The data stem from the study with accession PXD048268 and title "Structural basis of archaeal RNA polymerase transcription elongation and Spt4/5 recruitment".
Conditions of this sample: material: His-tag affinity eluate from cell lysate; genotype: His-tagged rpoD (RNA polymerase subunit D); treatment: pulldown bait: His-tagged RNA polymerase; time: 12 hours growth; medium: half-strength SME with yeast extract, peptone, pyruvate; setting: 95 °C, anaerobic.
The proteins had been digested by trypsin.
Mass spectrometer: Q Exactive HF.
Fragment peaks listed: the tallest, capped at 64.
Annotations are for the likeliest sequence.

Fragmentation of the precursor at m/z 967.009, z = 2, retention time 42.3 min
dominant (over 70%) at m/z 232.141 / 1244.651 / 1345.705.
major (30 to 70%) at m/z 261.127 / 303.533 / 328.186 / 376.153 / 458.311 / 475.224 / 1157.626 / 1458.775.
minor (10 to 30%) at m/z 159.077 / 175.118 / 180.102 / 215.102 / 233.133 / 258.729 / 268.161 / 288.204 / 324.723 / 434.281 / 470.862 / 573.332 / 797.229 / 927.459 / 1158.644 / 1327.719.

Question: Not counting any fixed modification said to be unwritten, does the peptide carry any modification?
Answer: Yes, list oxidation on M4.

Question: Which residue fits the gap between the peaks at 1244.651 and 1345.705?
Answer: A residue mass of 101.048, that of threonine (T), matches the observed gap of 101.054.

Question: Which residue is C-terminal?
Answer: R, arginine.

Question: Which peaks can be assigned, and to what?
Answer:
ion	m/z
y1 +R	175.118
y2 +G	232.141
y4 +LI	458.311
y5 +D	573.332
y11	1157.626
y12 +S	1244.651
y13 +T	1345.705
y14 +I	1458.775
b2 +VD	215.102
b3 +I	328.186
b4 +M(ox)	475.224
IM(ox)-CO internal	233.133
IM(ox) internal	261.127
DIM(ox) internal	376.153

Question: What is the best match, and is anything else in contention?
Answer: VDIM(ox)ITSGSQQALDLIGR - 99%

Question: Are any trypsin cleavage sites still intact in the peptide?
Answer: None were missed.

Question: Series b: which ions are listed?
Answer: b2, b3 and b4.